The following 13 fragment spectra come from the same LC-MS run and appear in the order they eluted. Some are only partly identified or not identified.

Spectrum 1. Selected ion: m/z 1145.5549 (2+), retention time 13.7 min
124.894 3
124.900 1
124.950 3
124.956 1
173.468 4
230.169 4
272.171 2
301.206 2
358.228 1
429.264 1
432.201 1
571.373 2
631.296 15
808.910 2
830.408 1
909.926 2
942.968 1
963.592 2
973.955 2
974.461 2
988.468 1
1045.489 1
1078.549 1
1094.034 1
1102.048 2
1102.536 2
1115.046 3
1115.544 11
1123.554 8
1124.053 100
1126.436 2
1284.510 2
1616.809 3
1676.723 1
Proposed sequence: (tmt)-AGAK(tmt)YGTGYC(cam)D(cam)AQC(cam)PR
Est. probability: 35%
Other candidates: n/a
Ion assignments:
272.171 y2
432.201 y3
631.296 y5
1126.436 y8
1284.510 y10
301.206 b1
358.228 b2
429.264 b3
830.408 b11++
230.169 whole tag

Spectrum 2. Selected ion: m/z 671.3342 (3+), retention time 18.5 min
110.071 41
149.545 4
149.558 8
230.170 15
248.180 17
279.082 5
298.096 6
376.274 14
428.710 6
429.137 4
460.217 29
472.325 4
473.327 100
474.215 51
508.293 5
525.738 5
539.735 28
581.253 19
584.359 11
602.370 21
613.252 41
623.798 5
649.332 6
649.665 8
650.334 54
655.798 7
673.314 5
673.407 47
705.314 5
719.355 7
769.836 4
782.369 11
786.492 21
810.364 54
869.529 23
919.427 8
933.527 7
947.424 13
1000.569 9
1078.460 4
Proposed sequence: (tmt)-GTFDC(cam)HMM(ox)IAEPK(tmt) picked at isotope +1
Est. probability: 99%
Other candidates: n/a
Ion assignments:
376.274 y1
473.327 y2
602.370 y3
673.407 y4
786.492 y5
933.527 y6
650.334 b4
810.364 b5
947.424 b6
474.215 b6++
1078.460 b7
539.735 b7++
613.252 b8++
705.314 b10++
769.836 b11++
584.359 y3-H2O
869.529 y6-CH4SO
1000.569 y7-CH4SO
782.369 a5
919.427 a6
649.665 p-CH4SO+++
279.082 int. MM(ox)
298.096 int. C(cam)H
429.137 int. C(cam)HM
110.071 imm(H)
230.170 whole tag

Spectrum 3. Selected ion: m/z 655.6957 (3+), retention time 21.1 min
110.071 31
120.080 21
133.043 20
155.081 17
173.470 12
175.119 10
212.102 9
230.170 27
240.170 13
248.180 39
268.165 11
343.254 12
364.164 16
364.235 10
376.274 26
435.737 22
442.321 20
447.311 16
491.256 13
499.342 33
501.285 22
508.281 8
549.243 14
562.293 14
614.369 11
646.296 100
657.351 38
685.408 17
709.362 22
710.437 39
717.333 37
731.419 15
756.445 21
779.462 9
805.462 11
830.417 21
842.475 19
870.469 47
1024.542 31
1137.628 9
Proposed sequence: (tmt)-ADVGIAM(ox)GQAGSDVAK(tmt) picked at isotope +1
Est. probability: 55%
Other candidates: n/a
Ion assignments:
376.274 y1
447.311 y2
805.462 y6
685.408 b5
756.445 b6
731.419 y5-NH3
230.170 whole tag

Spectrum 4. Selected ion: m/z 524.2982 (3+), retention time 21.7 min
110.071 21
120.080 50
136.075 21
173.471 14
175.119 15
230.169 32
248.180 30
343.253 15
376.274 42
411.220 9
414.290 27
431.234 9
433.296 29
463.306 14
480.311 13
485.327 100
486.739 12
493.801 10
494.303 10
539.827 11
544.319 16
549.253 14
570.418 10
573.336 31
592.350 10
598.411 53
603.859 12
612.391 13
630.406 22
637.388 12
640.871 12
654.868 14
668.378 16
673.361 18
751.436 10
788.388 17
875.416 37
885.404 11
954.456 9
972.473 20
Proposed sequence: (tmt)-LAALPSDELQQR picked at isotope +1
Est. probability: 99%
Other candidates: n/a
Ion assignments:
175.119 y1
431.234 y3
544.319 y4
673.361 y5
788.388 y6
875.416 y7
972.473 y8
486.739 y8++
343.253 b1
414.290 b2
485.327 b3
598.411 b4
954.456 y8-H2O
570.418 a4
230.169 whole tag

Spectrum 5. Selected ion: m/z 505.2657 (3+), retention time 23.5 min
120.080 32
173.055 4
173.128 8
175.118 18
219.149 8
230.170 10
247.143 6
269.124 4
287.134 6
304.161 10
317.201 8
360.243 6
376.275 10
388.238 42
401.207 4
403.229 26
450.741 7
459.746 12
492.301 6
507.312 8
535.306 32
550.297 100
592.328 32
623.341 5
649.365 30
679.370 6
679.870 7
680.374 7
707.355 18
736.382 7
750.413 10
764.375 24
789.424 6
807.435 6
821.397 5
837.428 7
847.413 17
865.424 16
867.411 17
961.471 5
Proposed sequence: (tmt)-SAFGN(deam)GTVFVER
Est. probability: 99%
Other candidates: n/a
Ion assignments:
175.118 y1
304.161 y2
403.229 y3
550.297 y4
649.365 y5
750.413 y6
807.435 y7
317.201 b1
388.238 b2
535.306 b3
592.328 b4
707.355 b5
764.375 b6
865.424 b7
287.134 y2-NH3
789.424 y7-H2O
961.471 y9-H2O
847.413 b7-H2O
360.243 a2
507.312 a3
736.382 a6
837.428 a7
173.055 int. GN(deam)
219.149 int. VF-CO
247.143 int. VF
120.080 imm(F)
230.170 whole tag

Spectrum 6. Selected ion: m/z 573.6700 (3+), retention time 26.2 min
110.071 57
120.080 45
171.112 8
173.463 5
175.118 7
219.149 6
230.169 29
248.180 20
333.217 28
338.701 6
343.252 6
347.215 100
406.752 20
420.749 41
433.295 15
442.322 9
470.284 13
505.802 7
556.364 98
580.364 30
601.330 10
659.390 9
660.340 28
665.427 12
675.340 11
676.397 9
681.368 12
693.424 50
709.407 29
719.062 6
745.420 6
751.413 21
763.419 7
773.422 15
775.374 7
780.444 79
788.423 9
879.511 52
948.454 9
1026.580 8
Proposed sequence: no peptide assigned

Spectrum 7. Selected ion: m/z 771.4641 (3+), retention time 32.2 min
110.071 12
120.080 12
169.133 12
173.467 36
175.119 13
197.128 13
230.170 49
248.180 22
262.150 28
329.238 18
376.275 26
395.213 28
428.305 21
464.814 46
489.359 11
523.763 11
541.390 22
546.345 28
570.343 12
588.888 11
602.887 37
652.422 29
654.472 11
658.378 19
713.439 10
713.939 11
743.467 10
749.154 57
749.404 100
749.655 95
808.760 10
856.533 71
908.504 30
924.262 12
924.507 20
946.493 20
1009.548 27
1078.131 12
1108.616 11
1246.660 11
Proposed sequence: (tmt)-LK(tmt)LDYIVTGGW(diox)SLK(tmt)
Est. probability: 85%
Other candidates: n/a
Ion assignments:
376.275 y1
489.359 y2
908.504 y6
1009.548 y7
1108.616 y8
464.814 b4++
546.345 b5++
602.887 b6++
652.422 b7++
230.170 whole tag

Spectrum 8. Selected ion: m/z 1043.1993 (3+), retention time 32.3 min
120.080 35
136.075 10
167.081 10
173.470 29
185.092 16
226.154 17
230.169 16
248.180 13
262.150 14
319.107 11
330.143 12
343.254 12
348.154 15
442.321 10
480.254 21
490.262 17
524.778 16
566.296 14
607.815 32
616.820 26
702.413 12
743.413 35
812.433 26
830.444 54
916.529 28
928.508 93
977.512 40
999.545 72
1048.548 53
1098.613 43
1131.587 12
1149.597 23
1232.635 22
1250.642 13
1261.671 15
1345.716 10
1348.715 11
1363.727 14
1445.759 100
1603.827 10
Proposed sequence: (tmt)-IVGEDSFATTLC(cam)GTPSYVAPEVIVESR picked at isotope +1
Est. probability: 99%
Other candidates: n/a
Ion assignments:
262.150 y2
490.262 y4
702.413 y6
928.508 y8
999.545 y9
1098.613 y10
1261.671 y11
1348.715 y12
1445.759 y13
1603.827 y15
343.254 b1
442.321 b2
743.413 b5
830.444 b6
977.512 b7
1048.548 b8
1149.597 b9
1250.642 b10
1363.727 b11
812.433 b6-H2O
1131.587 b9-H2O
1232.635 b10-H2O
1345.716 b11-H2O
167.081 int. PS-H2O
185.092 int. PS
319.107 int. C(cam)GT
330.143 int. PSY-H2O
348.154 int. PSY
120.080 imm(F)
136.075 imm(Y)
230.169 whole tag

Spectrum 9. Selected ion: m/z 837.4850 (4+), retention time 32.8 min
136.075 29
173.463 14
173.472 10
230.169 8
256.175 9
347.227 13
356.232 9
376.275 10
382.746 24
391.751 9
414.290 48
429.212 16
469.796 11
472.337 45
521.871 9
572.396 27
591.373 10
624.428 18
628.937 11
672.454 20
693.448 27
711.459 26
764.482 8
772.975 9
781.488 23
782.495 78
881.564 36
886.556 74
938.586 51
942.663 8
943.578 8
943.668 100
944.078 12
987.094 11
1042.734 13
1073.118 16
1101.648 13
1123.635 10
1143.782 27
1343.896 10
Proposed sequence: (tmt)-AIPLSAVGYTGDSNPLW(diox)SITVPLK(tmt)K(tmt)
Est. probability: 90%
Other candidates: n/a
Ion assignments:
376.275 y1
943.668 y4
472.337 y4++
1042.734 y5
521.871 y5++
1143.782 y6
572.396 y6++
628.937 y7++
1343.896 y8
672.454 y8++
781.488 y9++
886.556 y11++
591.373 y11+++
943.578 y12++
987.094 y13++
1073.118 y15++
1123.635 y16++
414.290 b2
624.428 b4
711.459 b5
782.495 b6
881.564 b7
938.586 b8
1101.648 b9
772.975 y9-NH3++
693.448 b5-H2O
764.482 b6-H2O
429.212 int. PLW(diox)
136.075 imm(Y)
230.169 whole tag
944.078 y12++ M+1

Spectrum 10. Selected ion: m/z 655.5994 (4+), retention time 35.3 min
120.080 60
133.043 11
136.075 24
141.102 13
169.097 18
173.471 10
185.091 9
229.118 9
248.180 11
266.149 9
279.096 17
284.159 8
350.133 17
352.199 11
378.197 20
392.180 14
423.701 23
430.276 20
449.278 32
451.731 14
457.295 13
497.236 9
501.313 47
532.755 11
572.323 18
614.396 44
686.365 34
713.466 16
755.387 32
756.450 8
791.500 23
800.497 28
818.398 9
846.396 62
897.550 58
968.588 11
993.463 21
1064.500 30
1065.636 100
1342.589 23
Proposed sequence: (tmt)-NLN(deam)NC(cam)FAYDLVPAPSVLAAALR
Est. probability: 90%
Other candidates: n/a
Ion assignments:
430.276 y4
501.313 y5
614.396 y6
713.466 y7
800.497 y8
897.550 y9
449.278 y9++
968.588 y10
1065.636 y11
457.295 b2
572.323 b3
686.365 b4
846.396 b5
993.463 b6
1064.500 b7
1342.589 b9
818.398 a5
141.102 int. PA-CO
169.097 int. PA
185.091 int. PS
229.118 int. LN(deam)
266.149 int. PAP
279.096 int. YD
284.159 int. PSV
350.133 int. AYD
392.180 int. YDL
120.080 imm(F)
133.043 imm(C(cam))
136.075 imm(Y)

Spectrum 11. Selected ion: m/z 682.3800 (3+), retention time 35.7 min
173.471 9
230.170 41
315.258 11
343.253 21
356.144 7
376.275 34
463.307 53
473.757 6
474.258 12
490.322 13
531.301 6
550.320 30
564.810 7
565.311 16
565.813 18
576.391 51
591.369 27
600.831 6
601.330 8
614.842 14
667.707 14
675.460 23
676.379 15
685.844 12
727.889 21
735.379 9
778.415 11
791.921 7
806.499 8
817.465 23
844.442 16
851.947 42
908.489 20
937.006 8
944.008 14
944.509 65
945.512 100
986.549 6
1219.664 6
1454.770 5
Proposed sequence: none found

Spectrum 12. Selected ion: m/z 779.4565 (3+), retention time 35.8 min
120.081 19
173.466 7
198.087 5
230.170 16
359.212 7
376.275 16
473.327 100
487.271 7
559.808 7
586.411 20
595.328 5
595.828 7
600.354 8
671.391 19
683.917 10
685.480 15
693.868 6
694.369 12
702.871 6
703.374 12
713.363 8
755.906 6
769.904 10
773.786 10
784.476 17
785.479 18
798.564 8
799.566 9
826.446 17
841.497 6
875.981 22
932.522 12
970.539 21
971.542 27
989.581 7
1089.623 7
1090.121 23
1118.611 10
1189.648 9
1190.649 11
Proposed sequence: unassigned

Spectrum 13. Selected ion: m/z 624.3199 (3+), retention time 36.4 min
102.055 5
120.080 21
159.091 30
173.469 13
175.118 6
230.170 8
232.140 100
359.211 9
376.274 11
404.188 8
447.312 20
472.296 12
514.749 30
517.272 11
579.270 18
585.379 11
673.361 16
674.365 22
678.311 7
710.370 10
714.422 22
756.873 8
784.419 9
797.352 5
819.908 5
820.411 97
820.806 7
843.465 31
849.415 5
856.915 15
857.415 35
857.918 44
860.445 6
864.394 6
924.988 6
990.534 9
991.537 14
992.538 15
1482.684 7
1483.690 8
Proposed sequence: unassigned

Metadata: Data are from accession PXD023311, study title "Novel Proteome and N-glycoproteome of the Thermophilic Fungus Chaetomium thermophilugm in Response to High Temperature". In terms of species, the sample is from Thermochaetoides thermophila. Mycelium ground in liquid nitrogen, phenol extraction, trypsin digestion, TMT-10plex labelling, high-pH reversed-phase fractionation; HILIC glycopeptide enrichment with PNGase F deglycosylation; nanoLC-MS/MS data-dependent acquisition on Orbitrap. Protease used: trypsin. Instrument: Q Exactive Plus (fragmentation by HCD).